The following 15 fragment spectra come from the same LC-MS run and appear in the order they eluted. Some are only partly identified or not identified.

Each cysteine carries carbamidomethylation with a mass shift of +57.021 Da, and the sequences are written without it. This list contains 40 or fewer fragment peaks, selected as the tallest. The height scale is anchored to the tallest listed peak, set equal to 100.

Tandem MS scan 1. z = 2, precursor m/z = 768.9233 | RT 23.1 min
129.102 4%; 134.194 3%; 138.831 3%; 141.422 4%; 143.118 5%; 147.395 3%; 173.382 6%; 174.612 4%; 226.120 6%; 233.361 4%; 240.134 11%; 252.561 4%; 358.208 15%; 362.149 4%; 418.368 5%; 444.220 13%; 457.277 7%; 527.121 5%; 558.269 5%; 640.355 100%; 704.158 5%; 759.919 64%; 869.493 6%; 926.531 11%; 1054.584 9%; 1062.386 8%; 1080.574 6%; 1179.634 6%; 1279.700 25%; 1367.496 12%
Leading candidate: EKPQQGQ(+0.98)VLAVGPGK
Probability: 0.85
Runners-up: something unlisted [0.15]
Elemental formula: C67H113N19O22; Monoisotopic mass: 1535.8308 Da; Protein match: Co-chaperonin GroES (groS1, A0A0D8FX15); Species: Ferrimicrobium acidiphilum; Residues whose order the peaks leave open: E1-K2, P3-Q4, G6-A10, G12-K15
Peak assignments:
640.355 y13^2+
759.919 precursor-18^2+
1279.700 y13
358.208 y4
926.531 y10
240.134 b2-18
1054.584 y11
457.277 y5
1080.574 b10
1179.634 b11
226.120 internal-PQ
129.102 y1-18

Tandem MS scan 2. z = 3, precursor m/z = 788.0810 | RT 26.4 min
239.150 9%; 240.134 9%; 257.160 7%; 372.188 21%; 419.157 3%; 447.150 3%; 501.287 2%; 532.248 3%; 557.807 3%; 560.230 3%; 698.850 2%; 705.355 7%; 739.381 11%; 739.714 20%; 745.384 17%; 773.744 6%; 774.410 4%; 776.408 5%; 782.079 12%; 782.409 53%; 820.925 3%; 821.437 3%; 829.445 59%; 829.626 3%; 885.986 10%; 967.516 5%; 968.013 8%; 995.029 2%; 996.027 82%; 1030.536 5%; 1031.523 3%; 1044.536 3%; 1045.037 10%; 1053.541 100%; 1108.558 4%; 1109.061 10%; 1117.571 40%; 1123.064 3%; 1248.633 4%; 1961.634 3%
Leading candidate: KQN(+0.98)GYIPGVRPGQATQQYLSR
Probability: 0.90
Elemental formula: C103H164N32O32; Monoisotopic mass: 2361.2189 Da; Protein match: Protein translocase subunit SecY (secY, A0A0D8FYR4); Species: Ferrimicrobium acidiphilum; Residues whose order the peaks leave open: P7-R10, P11-R21
Peak assignments:
1053.541 y19^2+
996.027 y18^2+
829.445 y15^2+
782.409 precursor-17^3+
1117.571 y20^2+
372.188 b3
745.384 y20^3+
782.079 precursor-18^3+
1045.037 y19-17^2+
885.986 y16^2+
1109.061 y20-17^2+
240.134 b2-17
239.150 b2-18
968.013 y17^2+ isotope
257.160 b2
705.355 b6
776.408 y6-18
967.516 y17^2+
1248.633 y11
1108.558 y20-18^2+
1044.536 y19-18^2+
820.925 y15-17^2+
557.807 b10^2+

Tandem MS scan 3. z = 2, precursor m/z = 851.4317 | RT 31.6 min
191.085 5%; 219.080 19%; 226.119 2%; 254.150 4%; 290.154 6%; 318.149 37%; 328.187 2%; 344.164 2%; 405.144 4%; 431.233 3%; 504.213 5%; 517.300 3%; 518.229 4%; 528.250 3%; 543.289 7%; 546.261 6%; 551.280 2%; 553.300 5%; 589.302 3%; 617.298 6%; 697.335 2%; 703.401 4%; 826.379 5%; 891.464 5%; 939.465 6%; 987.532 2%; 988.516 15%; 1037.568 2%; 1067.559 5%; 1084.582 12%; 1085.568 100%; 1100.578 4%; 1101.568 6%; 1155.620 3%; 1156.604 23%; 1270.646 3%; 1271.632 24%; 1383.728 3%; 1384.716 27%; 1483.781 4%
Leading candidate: M(+15.99)AVLDAPPGMSVQ(+0.98)QIK
Probability: 0.55
Runners-up: M(+15.99)AVLDAPPGMSVQQ(+0.98)IK [0.40]
Localization is not certain.
Protein match: Phage tail sheath protein (FEAC_28460, A0A0D8FR14); Species: Ferrimicrobium acidiphilum
Peak assignments, assuming the first:
1085.568 y10
318.149 b3
1384.716 y13
1271.632 y12
1156.604 y11
219.080 b2
988.516 y9
543.289 y10^2+
546.261 b5
617.298 b6
290.154 a3
891.464 y8
191.085 a2
553.300 b6-64
1067.559 y10-18
254.150 b3-64
703.401 y6
1483.781 y14
431.233 b4
589.302 a6
517.300 y4
528.250 b5-18
328.187 internal-VLD

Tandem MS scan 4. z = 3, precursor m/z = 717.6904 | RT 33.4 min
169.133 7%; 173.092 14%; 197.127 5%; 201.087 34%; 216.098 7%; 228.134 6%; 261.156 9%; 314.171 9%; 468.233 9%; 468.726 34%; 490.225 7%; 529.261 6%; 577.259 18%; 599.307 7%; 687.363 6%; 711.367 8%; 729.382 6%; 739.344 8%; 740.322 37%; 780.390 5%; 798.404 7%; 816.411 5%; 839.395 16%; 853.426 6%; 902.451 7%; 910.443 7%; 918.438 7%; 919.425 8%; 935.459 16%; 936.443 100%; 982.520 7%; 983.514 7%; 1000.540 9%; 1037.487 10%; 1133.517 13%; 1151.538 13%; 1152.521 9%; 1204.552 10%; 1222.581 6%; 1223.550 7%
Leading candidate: AELNTSLSLANTPVYSNN(+0.98)NK
Probability: 0.55
Runners-up: AELNTSLSLANTPVYSN(+0.98)NNK [0.40]
Localization is not certain.
Protein match: Periplasmic oligopeptide-binding protein (oppA, A0A0D8FXN5); Species: Ferrimicrobium acidiphilum
Peak assignments, assuming the first:
936.443 y8
740.322 y6
468.726 y8^2+
201.087 b2
577.259 y5
839.395 y7
173.092 a2
1151.538 y10
1133.517 y10-18
1037.487 y9
1204.552 y11-18
261.156 y2
314.171 b3
1000.540 b10
919.425 y8-17
711.367 b7-18
918.438 y8-18
910.443 y17-18^2+
490.225 y4
983.514 b10-17
169.133 internal-PV-28
798.404 b8-18
982.520 b10-18
216.098 internal-NT
228.134 internal-LN
729.382 b7
1222.581 y11
853.426 y16-18^2+
529.261 b5
197.127 internal-PV
816.411 b8

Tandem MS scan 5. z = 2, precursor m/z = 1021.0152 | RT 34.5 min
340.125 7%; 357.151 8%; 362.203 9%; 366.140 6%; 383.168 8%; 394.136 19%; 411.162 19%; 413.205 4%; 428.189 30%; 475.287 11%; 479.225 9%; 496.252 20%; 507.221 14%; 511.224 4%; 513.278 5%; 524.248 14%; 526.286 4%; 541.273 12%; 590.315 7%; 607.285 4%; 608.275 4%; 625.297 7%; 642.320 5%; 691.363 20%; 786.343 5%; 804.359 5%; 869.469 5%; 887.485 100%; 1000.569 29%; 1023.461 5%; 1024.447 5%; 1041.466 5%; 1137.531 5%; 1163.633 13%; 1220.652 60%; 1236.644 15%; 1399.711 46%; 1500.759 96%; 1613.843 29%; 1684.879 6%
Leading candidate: unknown

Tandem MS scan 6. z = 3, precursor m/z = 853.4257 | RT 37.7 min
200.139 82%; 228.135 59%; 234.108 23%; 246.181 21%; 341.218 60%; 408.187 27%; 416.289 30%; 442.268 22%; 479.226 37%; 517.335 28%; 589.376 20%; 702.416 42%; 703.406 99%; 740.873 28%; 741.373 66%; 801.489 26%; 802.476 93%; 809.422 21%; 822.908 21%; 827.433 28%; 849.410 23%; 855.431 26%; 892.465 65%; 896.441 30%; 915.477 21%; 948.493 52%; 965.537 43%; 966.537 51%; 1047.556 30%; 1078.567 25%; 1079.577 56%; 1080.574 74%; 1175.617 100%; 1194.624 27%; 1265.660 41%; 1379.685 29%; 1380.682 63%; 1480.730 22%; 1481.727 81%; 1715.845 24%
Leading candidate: NLLTSESVAYTN(+0.98)GQNYVN(+0.98)ATGLVK
Probability: 0.45
Runners-up: NLLTSESVAYTNGQ(+0.98)NYVN(+0.98)ATGLVK [0.30]; NLLTSESVAYTNGQN(+0.98)YVN(+0.98)ATGLVK [0.10]
Localization is not certain.
Protein match: Type II secretion system protein G (epsG, A0A0D8FU61); Species: Ferrimicrobium acidiphilum
Peak assignments, assuming the first:
703.406 y7
802.476 y8
200.139 a2
1080.574 y10 isotope
341.218 b3
228.135 b2
1079.577 y10
948.493 y9-17
966.537 y9 isotope
965.537 y9
416.289 y4
1379.685 y13
517.335 y5
740.873 y14^2+
849.410 y16-17^2+
1480.730 y14
442.268 b4
915.477 b9
246.181 y2

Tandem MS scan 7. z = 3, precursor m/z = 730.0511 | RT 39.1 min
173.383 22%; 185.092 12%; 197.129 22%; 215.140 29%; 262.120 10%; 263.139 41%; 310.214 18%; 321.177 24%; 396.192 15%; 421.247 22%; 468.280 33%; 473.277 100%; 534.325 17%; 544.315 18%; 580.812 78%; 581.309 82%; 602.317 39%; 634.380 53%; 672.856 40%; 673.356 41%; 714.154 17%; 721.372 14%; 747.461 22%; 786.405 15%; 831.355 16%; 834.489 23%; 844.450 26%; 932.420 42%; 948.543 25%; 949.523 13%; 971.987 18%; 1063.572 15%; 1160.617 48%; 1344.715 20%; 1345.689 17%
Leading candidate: Q(+0.98)LPVIYQ(+0.98)PSPDNSISLISSK
Probability: 0.80
Runners-up: something unlisted [0.20]
Peak assignments:
473.277 internal-PVIY
581.309 y11^2+ isotope
580.812 y11^2+
634.380 y6
1160.617 y11
673.356 y13^2+ isotope
672.856 y13^2+
602.317 internal-PVIYQ(+0.98)
215.140 a2
844.450 b7
948.543 y9
321.177 y3
834.489 y8
421.247 b4-18
197.129 internal-PV
747.461 y7
1344.715 y13
310.214 internal-LPV
534.325 b5-18
1063.572 y10
185.092 internal-PS

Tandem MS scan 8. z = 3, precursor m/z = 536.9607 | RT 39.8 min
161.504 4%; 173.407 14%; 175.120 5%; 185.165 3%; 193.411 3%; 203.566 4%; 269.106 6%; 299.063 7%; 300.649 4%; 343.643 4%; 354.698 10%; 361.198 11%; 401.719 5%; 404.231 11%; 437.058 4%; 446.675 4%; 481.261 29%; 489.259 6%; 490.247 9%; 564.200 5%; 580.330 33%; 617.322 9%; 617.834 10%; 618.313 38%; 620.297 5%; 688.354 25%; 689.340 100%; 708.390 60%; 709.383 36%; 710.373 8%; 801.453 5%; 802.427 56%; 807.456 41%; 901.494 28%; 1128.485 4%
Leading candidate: HMLVVQVIAQ(+0.98)QWR
Probability: 0.75
Runners-up: HMLVVQVIAQQ(+0.98)WR [0.20]
Localization is not certain.
Protein match: cytochrome-c oxidase (ctaC2, A0A0D8FR91); Species: Ferrimicrobium acidiphilum
Peak assignments, assuming the first:
689.340 y5
708.390 b6
802.427 y6
807.456 b7
580.330 b5
481.261 b4
901.494 y7
404.231 b7^2+
361.198 y2
354.698 b6^2+
269.106 b2
489.259 y3
175.120 y1
401.719 y6^2+

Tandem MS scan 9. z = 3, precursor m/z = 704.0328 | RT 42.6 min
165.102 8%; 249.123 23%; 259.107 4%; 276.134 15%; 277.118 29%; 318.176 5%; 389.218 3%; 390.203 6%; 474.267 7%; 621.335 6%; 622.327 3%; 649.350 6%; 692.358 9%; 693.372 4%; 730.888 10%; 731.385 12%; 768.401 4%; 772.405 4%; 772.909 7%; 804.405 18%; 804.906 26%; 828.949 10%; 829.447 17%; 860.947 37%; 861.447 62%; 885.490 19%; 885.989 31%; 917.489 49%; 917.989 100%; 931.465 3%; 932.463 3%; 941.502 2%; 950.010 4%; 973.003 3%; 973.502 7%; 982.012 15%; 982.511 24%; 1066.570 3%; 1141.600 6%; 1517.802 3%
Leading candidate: FQ(+0.98)ILM(+15.99)YRPLYFFGVGNK
Probability: 0.90
Elemental formula: C103H148N22O24S; Monoisotopic mass: 2109.0758 Da; Protein match: Periplasmic oligopeptide-binding protein (oppA, A0A0D8FXN5); Species: Ferrimicrobium acidiphilum; Residues whose order the peaks leave open: P8-L9, G13-V14, G15-K17
Peak assignments:
917.989 y15^2+ isotope
861.447 y14^2+ isotope
917.489 y15^2+
860.947 y14^2+
885.989 y15-64^2+ isotope
277.118 b2
804.906 y13^2+ isotope
982.511 y16^2+ isotope
249.123 a2
885.490 y15-64^2+
804.405 y13^2+
829.447 y14-64^2+ isotope
982.012 y16^2+
731.385 y12^2+ isotope
730.888 y12^2+
828.949 y14-64^2+
772.909 y13-64^2+ isotope
474.267 y5
1141.600 y10
390.203 b3
649.350 y11^2+
621.335 y6
318.176 y3
950.010 y16-64^2+
768.401 y7
259.107 b2-18
772.405 y13-64^2+
932.463 y8 isotope
931.465 y8

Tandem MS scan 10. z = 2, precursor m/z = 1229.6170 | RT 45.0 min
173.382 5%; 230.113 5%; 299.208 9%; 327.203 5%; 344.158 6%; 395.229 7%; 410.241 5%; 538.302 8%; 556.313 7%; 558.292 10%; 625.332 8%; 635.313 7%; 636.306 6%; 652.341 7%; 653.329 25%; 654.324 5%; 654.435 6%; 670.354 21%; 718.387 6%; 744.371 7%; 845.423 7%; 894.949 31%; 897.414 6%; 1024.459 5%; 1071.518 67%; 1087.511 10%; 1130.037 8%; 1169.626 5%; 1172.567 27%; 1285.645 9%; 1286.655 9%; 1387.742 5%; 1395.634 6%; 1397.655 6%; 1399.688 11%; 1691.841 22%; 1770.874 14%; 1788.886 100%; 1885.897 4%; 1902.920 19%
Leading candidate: unknown

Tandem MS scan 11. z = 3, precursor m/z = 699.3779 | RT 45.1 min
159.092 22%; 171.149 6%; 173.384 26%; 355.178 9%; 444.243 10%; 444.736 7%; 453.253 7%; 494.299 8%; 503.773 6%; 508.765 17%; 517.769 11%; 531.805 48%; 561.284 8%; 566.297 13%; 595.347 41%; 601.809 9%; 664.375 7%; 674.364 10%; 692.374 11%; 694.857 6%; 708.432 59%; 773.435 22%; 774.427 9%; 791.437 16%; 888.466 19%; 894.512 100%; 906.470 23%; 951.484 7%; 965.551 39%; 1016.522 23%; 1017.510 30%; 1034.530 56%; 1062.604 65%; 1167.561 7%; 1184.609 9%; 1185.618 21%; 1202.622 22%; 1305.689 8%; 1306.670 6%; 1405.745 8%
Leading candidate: QALQ(+0.98)HLVDQPAWITSFLK
Probability: 0.75
Runners-up: Q(+0.98)ALQHLVDQPAWITSFLK [0.15]
Localization is not certain.
Protein match: Periplasmic oligopeptide-binding protein (oppA, A0A0D8FXN5); Species: Ferrimicrobium acidiphilum
Peak assignments, assuming the first:
894.512 y7
1062.604 y9
708.432 y6
1034.530 b9
531.805 y9^2+
595.347 y5
965.551 y8
1017.510 b9-17
1016.522 b9-18
906.470 b8
1202.622 b11
159.092 Imm-W
773.435 b7-18
888.466 b8-18
508.765 b9-18^2+
791.437 b7
566.297 b10^2+
517.769 b9^2+
692.374 b6
674.364 b6-18
1184.609 b11-18
601.809 b11^2+
355.178 internal-PAW
1305.689 y11
561.284 b5-18
494.299 y4
444.736 b8-18^2+
694.857 b12^2+

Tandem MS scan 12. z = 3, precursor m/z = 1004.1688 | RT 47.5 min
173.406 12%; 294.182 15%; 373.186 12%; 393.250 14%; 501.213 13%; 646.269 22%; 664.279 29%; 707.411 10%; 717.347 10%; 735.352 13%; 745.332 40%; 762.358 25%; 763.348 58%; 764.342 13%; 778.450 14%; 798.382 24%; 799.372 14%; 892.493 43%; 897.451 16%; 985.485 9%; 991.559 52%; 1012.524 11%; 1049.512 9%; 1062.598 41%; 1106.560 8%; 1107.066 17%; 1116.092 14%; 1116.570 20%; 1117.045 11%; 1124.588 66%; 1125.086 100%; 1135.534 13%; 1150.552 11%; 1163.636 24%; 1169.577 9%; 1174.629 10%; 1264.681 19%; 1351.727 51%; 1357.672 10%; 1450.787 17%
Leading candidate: AN(+0.98)WGAYVPGAFPDNVVSTTAVNANTVVFK
Probability: 0.90
Elemental formula: C138H204N34O42; Monoisotopic mass: 3009.4872 Da; Protein match: Bacterial extracellular solute-binding protein (FEAC_09250, A0A0D8FVB3); Species: Ferrimicrobium acidiphilum; Residues whose order the peaks leave open: A1-A5, P8-F11, P12-V15, N24-V26, F28-K29
Peak assignments:
1125.086 y22^2+ isotope
1124.588 y22^2+
763.348 b7
991.559 y9
1351.727 y13
892.493 y8
1062.598 y10
745.332 b7-18
664.279 b6
1163.636 y11
646.269 b6-18
1264.681 y12
1450.787 y14
294.182 y2
393.250 y3
1116.092 y22-17^2+
778.450 y7
501.213 b5
735.352 a7
1135.534 b11
373.186 internal-PGAF
707.411 y6

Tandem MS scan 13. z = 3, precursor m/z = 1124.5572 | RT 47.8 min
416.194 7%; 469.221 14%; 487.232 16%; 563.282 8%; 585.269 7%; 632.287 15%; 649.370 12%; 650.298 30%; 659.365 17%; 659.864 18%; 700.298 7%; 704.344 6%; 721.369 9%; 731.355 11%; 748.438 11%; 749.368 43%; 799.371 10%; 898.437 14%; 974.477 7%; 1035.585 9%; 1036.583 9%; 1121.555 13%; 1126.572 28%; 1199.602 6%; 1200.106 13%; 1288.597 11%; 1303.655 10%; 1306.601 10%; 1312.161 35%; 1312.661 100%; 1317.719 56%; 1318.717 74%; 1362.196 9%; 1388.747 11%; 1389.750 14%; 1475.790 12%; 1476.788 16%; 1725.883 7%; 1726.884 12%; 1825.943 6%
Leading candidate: SAWAAYVPGAFPDN(+0.98)VVSYSAPNASTVVFQLNK
Probability: 0.35
Runners-up: SAWAAYVPGAFPDNVVSYSAPN(+0.98)ASTVVFQLNK [0.30]; something unlisted [0.35]
Localization is not certain.
Peak assignments, assuming the first:
1312.661 y25^2+ isotope
1318.717 y12 isotope
1317.719 y12
749.368 b7
1312.161 y25^2+
650.298 b6
659.864 y12^2+ isotope
659.365 y12^2+
1476.788 y14 isotope
487.232 b5
632.287 b6-18
1389.750 y13 isotope
469.221 b5-18
1200.106 y22^2+ isotope
1121.555 b11
649.370 y5
1726.884 y16 isotope
1475.790 y14
748.438 y6
731.355 b7-18
1388.747 y13
1303.655 y25-17^2+
1036.583 y9 isotope
1035.585 y9
721.369 a7
974.477 b10
585.269 internal-PGAFPD
416.194 b4
1725.883 y16
1199.602 y22^2+

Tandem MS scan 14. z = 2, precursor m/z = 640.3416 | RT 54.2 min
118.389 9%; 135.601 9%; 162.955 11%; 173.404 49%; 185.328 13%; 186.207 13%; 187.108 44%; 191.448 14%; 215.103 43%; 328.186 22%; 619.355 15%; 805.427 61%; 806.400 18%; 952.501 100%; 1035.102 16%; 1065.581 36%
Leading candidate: DVIFWMN(+0.98)LLK
Probability: 0.85
Runners-up: something unlisted [0.15]
Elemental formula: C62H94N12O15S; Monoisotopic mass: 1278.6682 Da; Residues whose order the peaks leave open: D1-V2, M6-K10
Peak assignments:
952.501 y7
805.427 y6
187.108 a2
215.103 b2
1065.581 y8
328.186 b3
619.355 y5

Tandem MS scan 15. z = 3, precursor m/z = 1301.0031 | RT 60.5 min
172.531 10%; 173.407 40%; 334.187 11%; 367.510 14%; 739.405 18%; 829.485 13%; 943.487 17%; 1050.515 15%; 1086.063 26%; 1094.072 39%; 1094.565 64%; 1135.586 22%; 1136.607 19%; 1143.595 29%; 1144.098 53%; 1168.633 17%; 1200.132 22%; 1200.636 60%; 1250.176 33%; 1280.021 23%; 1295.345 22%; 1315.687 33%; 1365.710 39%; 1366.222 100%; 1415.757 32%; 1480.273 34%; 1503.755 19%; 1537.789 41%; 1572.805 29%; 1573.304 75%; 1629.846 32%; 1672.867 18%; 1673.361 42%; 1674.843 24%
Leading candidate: unknown

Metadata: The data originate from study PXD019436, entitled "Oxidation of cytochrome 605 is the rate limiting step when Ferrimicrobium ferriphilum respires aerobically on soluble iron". This sample is of Ferrimicrobium acidiphilum DSM 19497 origin. The study asks which respiratory proteins let the acidophilic actinobacterium Ferrimicrobium acidiphilum oxidise extracellular ferrous iron, combining in situ absorbance kinetics on intact cells with genomic and proteomic analysis. For the proteome, a single cell pellet was digested and fractionated offline into 12 fractions, each analysed by LC-MS/MS. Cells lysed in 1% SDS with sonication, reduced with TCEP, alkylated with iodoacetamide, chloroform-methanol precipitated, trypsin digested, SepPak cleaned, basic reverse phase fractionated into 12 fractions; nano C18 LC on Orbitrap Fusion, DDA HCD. Sample conditions: strain: DSM 19497; material: cells. The proteins underwent trypsin digestion. The peptide ions were fragmented by HCD; the mass spectrometer was Orbitrap Fusion.